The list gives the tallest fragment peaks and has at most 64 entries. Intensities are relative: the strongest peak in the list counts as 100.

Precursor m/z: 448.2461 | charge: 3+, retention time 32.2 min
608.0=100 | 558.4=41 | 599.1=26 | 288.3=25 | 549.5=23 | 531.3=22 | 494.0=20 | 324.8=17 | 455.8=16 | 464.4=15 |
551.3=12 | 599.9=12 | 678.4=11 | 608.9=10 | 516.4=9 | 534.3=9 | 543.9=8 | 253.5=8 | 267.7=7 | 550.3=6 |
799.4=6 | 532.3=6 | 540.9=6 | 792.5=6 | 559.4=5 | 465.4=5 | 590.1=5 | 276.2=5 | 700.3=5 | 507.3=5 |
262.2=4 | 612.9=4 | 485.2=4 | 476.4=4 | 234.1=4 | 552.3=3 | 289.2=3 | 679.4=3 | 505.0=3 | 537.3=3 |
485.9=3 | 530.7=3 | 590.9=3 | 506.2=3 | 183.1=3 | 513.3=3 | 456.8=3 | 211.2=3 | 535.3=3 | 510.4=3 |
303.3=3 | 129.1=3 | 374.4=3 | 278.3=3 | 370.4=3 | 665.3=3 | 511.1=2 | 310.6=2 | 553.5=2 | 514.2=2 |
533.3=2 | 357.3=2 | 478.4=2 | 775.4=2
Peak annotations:
* 303.3 = y2
* 531.3 = y4
* 678.4 = y5
* 792.5 = y6
* 494.0 = y8^2+
* 558.4 = y9^2+
* 608.0 = y10^2+
* 357.3 = b3
* 551.3 = b5
* 665.3 = b6
* 464.4 = b8^2+
* 549.5 = y9-18^2+
* 534.3 = b5-17
* 599.1 = b10^2+ or y10-18^2+
* 532.3 = y4 M+1
* 535.3 = b5-17 M+1
* 552.3 = b5 M+1
* 679.4 = y5 M+1
Likeliest peptide: KVEGHNFDIRK (confidence 0.99)
PTMs: none
Molecular formula: C59H95N19O17
Matched intensity: 56%
Protein's organism: Bdellovibrio bacteriovorus
Measured neutral mass: 1341.716 Da
Stretches of unproven order: G4-H5, R10-K11

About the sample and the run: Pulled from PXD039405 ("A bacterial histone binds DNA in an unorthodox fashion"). Sample details: organism: Bdellovibrio bacteriovorus; material: cells; extract: sucrose gradient top fraction (soluble cytosolic proteins); method: LTQ Orbitrap Velos, CID, 120 min stepped gradient. Digestion of the proteins employed trypsin. Which fragmentation method? CID. Fragment tolerance: 0.5 m/z.